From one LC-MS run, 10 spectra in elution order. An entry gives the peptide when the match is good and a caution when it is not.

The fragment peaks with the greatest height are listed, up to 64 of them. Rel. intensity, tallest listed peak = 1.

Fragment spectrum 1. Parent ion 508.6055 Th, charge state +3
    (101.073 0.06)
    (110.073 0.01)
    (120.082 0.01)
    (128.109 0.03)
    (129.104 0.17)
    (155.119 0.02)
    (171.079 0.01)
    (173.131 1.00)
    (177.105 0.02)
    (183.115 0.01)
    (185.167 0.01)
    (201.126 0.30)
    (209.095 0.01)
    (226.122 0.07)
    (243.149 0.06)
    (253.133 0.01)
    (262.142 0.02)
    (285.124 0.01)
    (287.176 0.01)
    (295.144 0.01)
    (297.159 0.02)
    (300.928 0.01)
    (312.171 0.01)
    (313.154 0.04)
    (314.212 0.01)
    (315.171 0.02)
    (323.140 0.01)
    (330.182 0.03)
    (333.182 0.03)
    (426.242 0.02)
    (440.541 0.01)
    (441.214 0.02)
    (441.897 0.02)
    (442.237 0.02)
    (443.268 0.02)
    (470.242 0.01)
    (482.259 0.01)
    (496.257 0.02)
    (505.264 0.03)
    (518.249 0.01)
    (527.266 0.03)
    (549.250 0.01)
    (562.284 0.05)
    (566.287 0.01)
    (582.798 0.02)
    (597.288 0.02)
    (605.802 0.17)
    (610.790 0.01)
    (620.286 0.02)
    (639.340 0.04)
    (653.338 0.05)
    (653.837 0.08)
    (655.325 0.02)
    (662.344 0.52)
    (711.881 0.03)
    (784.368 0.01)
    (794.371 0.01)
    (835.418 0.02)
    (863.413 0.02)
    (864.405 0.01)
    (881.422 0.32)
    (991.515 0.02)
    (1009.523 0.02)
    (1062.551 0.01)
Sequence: TVLSNKPEQGHAS[Formyl]K
ID confidence: strong
Explained intensity: 86%; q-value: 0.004; Precursor neutral mass: 1522.795 Da
Annotation: 101.07: immonium Q | 110.07: immonium H | 129.10: y1-18 | 173.13: a2 | 183.12: b2-18 | 201.13: b2 | 243.15: internal NK | 262.14: y2 | 312.17: internal SNK-18 | 314.21: b3 | 315.17: y3-18 | 330.18: internal SNK | 333.18: y3 | 426.24: b8-18^2 | 441.21: y8^2 | 441.90: y12^3 | 443.27: internal LSNK | 470.24: y4 | 496.26: y9-18^2 | 505.26: y9^2 | 527.27: y5 | 549.25: internal PEQGH | 562.28: y10^2 | 597.29: y11-17^2 | 605.80: y11^2 | 620.29: internal PEQGHA | 653.34: y12-18^2 | 653.84: y12-17^2 | 655.33: y6 | 662.34: y12^2 | 711.88: y13^2 | 784.37: y7 | 863.41: y8-18 | 864.41: y8-17 | 881.42: y8 | 991.52: y9-18 | 1009.52: y9

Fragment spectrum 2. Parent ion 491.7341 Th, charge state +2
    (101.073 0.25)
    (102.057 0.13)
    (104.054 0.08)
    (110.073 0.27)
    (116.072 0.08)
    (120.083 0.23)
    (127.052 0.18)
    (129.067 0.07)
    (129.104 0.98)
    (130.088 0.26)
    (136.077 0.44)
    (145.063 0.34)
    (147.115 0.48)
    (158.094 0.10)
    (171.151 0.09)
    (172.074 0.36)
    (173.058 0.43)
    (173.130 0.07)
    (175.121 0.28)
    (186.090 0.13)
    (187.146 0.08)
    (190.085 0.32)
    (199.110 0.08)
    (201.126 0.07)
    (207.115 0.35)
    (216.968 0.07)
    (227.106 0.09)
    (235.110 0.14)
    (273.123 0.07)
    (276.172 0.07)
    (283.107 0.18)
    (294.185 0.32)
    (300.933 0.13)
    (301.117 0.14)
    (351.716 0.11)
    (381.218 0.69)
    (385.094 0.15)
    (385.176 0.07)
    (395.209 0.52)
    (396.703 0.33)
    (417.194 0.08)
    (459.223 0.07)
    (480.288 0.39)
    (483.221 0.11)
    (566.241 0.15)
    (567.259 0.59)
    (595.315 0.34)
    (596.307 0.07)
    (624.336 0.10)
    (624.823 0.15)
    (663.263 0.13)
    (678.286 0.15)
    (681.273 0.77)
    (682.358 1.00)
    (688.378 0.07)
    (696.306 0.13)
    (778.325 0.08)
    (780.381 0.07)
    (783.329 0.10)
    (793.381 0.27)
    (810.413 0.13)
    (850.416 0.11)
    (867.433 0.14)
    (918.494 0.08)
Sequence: N[Deamidated]GQSDVSFK
ID confidence: very strong
Explained intensity: 42%; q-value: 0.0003; Source protein: Peptide methionine sulfoxide reductase MsrA (msrA, A0AB35G0R9); Organism: Leuconostoc gelidum; Precursor neutral mass: 981.454 Da
Annotation: 101.07: immonium Q | 120.08: immonium F | 129.10: y1-18 | 130.09: y1-17 | 145.06: a2 | 147.12: y1 | 173.06: b2 | 273.12: a3 | 276.17: y2-18 | 283.11: b3-18 | 294.19: y2 | 301.12: b3 | 381.22: y3 | 396.70: y7-18^2 | 480.29: y4 | 483.22: p-17^2 | 595.32: y5 | 793.38: y7-17 | 810.41: y7 | 867.43: y8

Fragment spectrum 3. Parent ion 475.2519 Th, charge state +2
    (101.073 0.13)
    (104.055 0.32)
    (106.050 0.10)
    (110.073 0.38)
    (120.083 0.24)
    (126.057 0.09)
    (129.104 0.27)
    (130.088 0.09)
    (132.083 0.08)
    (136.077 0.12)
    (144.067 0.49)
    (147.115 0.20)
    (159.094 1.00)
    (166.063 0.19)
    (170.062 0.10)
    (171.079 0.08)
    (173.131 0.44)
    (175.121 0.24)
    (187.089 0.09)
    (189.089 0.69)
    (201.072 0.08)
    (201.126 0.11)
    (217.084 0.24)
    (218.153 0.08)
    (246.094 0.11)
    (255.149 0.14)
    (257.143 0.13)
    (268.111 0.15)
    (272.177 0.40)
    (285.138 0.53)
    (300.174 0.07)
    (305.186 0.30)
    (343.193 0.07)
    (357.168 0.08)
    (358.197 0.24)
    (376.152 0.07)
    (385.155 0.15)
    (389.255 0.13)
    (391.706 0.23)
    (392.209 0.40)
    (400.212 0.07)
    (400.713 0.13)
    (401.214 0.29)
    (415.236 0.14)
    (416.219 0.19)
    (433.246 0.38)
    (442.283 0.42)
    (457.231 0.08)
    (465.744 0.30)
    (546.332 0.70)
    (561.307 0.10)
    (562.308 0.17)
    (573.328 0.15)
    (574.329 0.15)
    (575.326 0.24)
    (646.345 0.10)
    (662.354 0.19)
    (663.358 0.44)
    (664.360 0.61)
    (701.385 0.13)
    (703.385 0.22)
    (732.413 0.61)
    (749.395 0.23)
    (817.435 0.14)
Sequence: DTWIQSAK with an M+1 precursor
ID confidence: very strong
Explained intensity: 38%; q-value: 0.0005; Precursor neutral mass: 948.489 Da (M+1 peak)
Annotation: 101.07: immonium Q | 129.10: y1-18 | 130.09: y1-17 | 147.12: y1 | 159.09: immonium W | 189.09: a2 | 201.13: y2-17 | 217.08: b2 | 218.15: y2 | 305.19: y3 | 358.20: y6-17^2 | 385.16: b3-18 | 415.24: y4-18 | 416.22: y4-17 | 433.25: y4 | 465.74: p-18^2 | 546.33: y5 | 732.41: y6

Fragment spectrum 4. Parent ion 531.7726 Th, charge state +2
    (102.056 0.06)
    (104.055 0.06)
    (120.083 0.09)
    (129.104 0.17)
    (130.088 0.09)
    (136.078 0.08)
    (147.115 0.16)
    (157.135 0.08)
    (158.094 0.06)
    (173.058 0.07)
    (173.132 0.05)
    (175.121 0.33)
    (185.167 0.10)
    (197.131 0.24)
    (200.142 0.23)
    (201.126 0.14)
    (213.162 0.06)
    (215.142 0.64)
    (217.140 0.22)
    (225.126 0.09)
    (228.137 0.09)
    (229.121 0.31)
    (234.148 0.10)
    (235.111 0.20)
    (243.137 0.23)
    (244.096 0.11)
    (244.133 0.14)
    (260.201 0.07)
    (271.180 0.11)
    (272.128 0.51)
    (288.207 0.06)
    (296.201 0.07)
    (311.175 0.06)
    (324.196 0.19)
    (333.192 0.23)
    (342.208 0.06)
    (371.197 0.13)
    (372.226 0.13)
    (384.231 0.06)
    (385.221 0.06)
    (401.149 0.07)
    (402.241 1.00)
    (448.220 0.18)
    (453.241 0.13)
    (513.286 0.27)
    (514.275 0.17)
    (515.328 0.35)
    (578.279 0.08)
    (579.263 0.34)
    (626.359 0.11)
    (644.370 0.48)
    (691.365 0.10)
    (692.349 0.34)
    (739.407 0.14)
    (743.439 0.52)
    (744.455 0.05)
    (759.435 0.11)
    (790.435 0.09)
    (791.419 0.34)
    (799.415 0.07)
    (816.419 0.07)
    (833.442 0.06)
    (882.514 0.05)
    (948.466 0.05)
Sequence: DGVVIMN[Deamidated]ASR
ID confidence: very strong
Explained intensity: 25%; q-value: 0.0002; Precursor neutral mass: 1061.531 Da
Annotation: 104.06: immonium M | 158.09: y1-17 | 173.06: b2 | 175.12: y1 | 244.13: a3 | 272.13: b3 | 333.19: y3 | 371.20: b4 | 448.22: y4 | 579.26: y5 | 692.35: y6 | 791.42: y7

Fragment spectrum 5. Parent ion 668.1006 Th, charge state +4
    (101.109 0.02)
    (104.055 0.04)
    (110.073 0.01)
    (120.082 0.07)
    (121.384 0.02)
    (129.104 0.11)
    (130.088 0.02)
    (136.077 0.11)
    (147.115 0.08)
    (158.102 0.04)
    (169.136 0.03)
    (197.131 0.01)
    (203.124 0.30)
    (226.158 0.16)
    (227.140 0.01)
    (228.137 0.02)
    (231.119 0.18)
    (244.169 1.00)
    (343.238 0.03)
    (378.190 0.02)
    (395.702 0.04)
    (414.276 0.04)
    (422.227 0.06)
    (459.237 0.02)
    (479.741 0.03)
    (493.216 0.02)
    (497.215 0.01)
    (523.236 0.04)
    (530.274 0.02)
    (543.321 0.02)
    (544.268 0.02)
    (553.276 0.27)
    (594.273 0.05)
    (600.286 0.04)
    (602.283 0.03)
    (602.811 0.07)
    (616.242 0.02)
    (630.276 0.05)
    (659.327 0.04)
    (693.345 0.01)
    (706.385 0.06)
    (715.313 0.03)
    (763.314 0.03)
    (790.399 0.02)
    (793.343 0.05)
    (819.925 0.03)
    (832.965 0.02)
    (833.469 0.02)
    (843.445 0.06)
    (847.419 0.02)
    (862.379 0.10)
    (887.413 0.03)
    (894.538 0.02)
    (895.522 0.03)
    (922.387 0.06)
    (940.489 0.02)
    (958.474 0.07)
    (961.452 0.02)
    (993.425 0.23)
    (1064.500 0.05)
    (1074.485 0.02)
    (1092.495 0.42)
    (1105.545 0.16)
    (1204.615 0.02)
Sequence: KIADYVFKPN[Deamidated]AEGFGIAGPVAGM[Oxidation]SGR
ID confidence: weak
Precursor neutral mass: 2668.373 Da
Annotation: 101.11: a1 | 104.06: immonium M | 120.08: immonium F | 136.08: immonium Y | 395.70: y8^2 | 459.24: y5-64 | 523.24: y5 | 530.27: y6-64 | 594.27: y6 | 693.35: y7 | 790.40: y8 | 819.93: b15^2 | 847.42: y9 | 940.49: b18^2

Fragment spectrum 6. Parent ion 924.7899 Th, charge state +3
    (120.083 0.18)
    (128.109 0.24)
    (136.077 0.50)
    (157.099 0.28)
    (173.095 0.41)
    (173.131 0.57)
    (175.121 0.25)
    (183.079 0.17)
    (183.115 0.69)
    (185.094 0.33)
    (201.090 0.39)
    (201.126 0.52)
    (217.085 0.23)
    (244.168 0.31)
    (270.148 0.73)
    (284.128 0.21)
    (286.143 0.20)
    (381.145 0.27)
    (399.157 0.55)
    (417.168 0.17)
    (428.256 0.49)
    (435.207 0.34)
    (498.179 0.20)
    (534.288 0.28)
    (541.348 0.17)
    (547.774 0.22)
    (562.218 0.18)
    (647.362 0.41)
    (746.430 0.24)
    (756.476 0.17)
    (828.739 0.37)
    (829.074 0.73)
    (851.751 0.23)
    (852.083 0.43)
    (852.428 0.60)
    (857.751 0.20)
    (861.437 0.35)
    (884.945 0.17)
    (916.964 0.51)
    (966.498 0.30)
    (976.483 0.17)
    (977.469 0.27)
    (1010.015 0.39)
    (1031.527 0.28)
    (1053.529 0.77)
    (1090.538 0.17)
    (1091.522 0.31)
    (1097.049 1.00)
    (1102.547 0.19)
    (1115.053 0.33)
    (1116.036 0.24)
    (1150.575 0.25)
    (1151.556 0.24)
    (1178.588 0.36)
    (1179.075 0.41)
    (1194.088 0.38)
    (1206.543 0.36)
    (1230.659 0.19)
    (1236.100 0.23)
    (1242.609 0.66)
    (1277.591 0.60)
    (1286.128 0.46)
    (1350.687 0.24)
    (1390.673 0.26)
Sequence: VTSPSASEIMHLQLADDDDVLVMER with an M+1 precursor
ID confidence: very strong
Explained intensity: 42%; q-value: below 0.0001; Source protein: GntR family transcriptional regulator (KII88_09360, A0AB35G1G8); Organism: Leuconostoc gelidum; Precursor neutral mass: 2771.348 Da (M+1 peak)
Annotation: 173.13: a2 | 175.12: y1 | 183.12: b2-18 | 201.13: b2 | 270.15: b3-18 | 286.14: internal TSP | 435.21: y3 | 534.29: y4 | 647.36: y5 | 746.43: y6 | 828.74: y22^3 | 829.07: y22^3 isotope | 857.75: y23^3 | 884.95: y15^2 | 976.48: y8 | 1091.52: y9 | 1115.05: y19^2 | 1150.58: y20^2 | 1194.09: y21^2 | 1206.54: y10 | 1242.61: y22^2 | 1277.59: y11 | 1286.13: y23^2 | 1390.67: y12

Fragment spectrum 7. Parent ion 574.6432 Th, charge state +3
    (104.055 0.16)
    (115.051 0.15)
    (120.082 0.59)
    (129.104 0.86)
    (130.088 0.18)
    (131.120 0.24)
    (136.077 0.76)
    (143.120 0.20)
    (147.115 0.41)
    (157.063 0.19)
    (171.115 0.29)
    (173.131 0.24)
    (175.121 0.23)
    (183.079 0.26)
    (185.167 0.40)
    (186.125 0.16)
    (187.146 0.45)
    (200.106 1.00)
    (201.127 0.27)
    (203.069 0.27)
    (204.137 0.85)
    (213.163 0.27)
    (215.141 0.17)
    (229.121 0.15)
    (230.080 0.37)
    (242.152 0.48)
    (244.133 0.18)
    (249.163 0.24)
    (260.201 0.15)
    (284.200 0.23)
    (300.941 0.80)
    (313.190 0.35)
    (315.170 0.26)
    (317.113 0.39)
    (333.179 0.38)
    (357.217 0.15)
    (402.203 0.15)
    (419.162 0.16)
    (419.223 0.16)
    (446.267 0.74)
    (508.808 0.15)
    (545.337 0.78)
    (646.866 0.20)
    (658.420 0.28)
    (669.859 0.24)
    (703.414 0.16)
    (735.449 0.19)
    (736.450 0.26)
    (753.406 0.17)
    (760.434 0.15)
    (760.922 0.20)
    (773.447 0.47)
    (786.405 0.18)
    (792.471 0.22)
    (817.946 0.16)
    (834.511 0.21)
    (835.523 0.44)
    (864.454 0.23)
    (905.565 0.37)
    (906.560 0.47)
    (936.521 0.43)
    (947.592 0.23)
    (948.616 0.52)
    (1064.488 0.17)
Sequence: SN[Deamidated]NIDKLYDIVLEGK
ID confidence: strong
Explained intensity: 40%; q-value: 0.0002; Precursor neutral mass: 1720.908 Da
Annotation: 129.10: y1-18 | 130.09: y1-17 | 136.08: immonium Y | 147.12: y1 | 186.13: y2-18 | 203.07: b2 | 204.14: y2 | 315.17: y3-18 | 317.11: b3 | 333.18: y3 | 357.22: internal IDK | 446.27: y4 | 545.34: y5 | 646.87: y11^2 | 658.42: y6 | 703.41: y12^2 | 760.43: y13^2 | 773.45: y7 | 786.41: b7 | 817.95: y14^2 | 936.52: y8 | 1064.49: b9

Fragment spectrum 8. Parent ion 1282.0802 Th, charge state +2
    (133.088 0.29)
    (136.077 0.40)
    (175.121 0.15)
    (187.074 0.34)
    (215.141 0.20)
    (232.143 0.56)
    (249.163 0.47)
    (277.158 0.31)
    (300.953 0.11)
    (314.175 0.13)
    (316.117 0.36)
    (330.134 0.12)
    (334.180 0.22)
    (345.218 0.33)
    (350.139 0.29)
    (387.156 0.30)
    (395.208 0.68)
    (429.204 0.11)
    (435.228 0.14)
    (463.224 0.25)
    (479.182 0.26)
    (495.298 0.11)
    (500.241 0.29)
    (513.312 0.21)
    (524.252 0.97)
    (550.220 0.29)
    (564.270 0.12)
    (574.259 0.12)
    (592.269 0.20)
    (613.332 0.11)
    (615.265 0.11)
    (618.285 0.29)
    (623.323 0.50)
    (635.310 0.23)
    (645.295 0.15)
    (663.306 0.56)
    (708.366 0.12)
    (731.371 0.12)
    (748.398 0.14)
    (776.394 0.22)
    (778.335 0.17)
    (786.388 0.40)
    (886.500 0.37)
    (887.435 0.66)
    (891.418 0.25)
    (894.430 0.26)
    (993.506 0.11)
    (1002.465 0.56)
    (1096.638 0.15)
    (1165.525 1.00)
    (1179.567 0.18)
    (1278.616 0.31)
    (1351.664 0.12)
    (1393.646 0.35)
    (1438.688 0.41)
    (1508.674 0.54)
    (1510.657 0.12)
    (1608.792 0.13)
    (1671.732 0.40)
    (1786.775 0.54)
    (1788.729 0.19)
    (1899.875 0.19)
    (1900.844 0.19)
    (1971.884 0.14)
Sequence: LYGEEALDYDDIYDTYVEYGR with an M+1 precursor
ID confidence: very strong
Explained intensity: 71%; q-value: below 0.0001; Source protein: Adenylosuccinate synthetase (purA, A0AB35FY67); Organism: Leuconostoc gelidum; Precursor neutral mass: 2562.146 Da (M+1 peak)
Annotation: 136.08: immonium Y | 175.12: y1 | 187.07: internal GE | 232.14: y2 | 249.16: a2 | 277.16: b2 | 314.18: internal EAL | 316.12: internal GEE | 330.13: internal EEA | 334.18: b3 | 350.14: internal YGE | 387.16: internal GEEA | 395.21: y3 | 429.20: internal EALD | 435.23: a4 | 463.22: b4 | 479.18: internal YGEE | 524.25: y4 | 564.27: a5 | 574.26: b5-18 | 592.27: b5 | 623.32: y5 | 635.31: a6 | 645.30: b6-18 | 663.31: b6 | 748.40: a7 | 776.39: b7 | 786.39: y6 | 887.44: y7 | 891.42: b8 | 1002.47: y8 | 1165.53: y9 | 1278.62: y10 | 1393.65: y11 | 1508.67: y12 | 1671.73: y13 | 1786.78: y14

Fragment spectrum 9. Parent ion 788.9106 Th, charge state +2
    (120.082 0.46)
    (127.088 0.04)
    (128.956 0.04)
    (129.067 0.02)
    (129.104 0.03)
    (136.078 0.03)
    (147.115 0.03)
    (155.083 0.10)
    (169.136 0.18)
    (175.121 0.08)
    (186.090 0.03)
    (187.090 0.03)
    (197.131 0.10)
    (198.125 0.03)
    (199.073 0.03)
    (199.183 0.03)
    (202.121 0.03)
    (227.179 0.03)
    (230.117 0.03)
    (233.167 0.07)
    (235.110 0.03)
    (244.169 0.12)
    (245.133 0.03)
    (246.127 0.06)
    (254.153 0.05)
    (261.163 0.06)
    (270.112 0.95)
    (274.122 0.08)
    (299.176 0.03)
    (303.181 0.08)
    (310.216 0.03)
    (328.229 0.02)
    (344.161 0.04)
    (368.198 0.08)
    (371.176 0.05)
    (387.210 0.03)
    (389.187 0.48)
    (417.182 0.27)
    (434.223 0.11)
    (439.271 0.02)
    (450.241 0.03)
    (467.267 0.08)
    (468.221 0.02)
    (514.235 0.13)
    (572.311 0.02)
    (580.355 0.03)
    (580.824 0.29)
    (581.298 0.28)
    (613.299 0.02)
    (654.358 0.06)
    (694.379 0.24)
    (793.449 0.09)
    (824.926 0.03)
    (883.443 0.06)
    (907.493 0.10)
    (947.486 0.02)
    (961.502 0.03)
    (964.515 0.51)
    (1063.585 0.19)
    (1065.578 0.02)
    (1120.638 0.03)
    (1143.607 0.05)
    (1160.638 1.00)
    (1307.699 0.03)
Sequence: [Delta:H(2)C(2)]-AGDFPVGNVIFMQR
ID confidence: strong
Explained intensity: 85%; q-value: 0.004; Source protein: VOC family protein (KII88_01870, A0AB35FXA3); Organism: Leuconostoc gelidum; Precursor neutral mass: 1575.807 Da
Annotation: 120.08: immonium F | 127.09: a2 | 155.08: b2 | 169.14: internal PV-28 | 175.12: y1 | 197.13: internal PV | 233.17: internal IF-28 | 245.13: internal FP | 254.15: internal PVG | 261.16: internal IF | 270.11: b3 | 303.18: y2 | 368.20: internal PVGN | 389.19: a4 | 417.18: b4 | 434.22: y3 | 467.27: internal PVGNV | 514.24: b5 | 572.31: y10-17^2 | 580.36: internal PVGNVI | 580.82: y10^2 | 581.30: y4 | 654.36: y11^2 | 694.38: y5 | 793.45: y6 | 883.44: b9 | 907.49: y7 | 947.49: y8-17 | 964.52: y8 | 1063.59: y9 | 1143.61: y10-17 | 1160.64: y10 | 1307.70: y11

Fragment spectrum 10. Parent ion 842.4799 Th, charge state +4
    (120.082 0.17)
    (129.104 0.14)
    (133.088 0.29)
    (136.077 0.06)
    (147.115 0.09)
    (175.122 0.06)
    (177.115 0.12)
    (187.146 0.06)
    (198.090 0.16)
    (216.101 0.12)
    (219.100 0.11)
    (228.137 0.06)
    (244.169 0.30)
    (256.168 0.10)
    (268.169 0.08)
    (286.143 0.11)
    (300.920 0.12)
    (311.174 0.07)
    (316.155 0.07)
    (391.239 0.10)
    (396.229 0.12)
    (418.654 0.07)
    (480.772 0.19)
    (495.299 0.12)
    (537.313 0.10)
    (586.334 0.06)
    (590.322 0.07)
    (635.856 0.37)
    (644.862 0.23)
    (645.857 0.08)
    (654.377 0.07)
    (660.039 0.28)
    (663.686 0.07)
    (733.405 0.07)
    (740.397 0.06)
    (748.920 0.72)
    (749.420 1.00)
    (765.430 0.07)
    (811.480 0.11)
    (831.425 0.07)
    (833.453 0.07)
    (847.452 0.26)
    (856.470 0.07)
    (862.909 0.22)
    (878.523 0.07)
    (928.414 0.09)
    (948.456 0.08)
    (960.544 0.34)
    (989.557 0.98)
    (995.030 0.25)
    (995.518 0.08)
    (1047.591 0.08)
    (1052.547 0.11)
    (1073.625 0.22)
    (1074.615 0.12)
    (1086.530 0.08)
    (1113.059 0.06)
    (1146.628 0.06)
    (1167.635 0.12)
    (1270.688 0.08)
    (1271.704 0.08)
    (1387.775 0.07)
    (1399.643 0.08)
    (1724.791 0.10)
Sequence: RLNTTFNLLNTVPGLQVSTKPQGAFYLFPK with an M+2 precursor
ID confidence: strong
Explained intensity: 48%; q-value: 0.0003; Source protein: Aminotransferase (KII88_07490, A0AB35G087); Organism: Leuconostoc gelidum; Precursor neutral mass: 3365.890 Da (M+2 peak)
Annotation: 120.08: immonium F | 129.10: y1-18 | 136.08: immonium Y | 147.12: y1 | 198.09: internal NT-18 | 216.10: internal NT | 228.14: internal LN | 244.17: y2 | 268.17: internal PGL | 391.24: y3 | 396.23: internal PGLQ | 480.77: b8^2 | 495.30: internal PGLQV | 537.31: b9^2 | 586.33: b5 | 635.86: b11-18^2 | 644.86: b11^2 | 660.04: y18^3 | 733.41: b6 | 847.45: b7 | 960.54: b8 | 989.56: y18^2 | 1073.63: b9 | 1146.63: y21^2 | 1167.64: y10 | 1387.78: b12

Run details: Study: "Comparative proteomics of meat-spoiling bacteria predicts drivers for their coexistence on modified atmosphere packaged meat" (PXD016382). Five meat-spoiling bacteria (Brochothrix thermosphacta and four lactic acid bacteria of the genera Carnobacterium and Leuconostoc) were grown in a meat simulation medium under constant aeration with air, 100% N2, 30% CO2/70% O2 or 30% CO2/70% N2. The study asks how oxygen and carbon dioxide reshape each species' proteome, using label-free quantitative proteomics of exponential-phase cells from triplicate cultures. Experimental condition: material: bacterial cells; medium: meat simulation medium; time: exponential growth phase. Protein cleavage by trypsin. Which instrument and fragmentation? Q Exactive HF-X and HCD.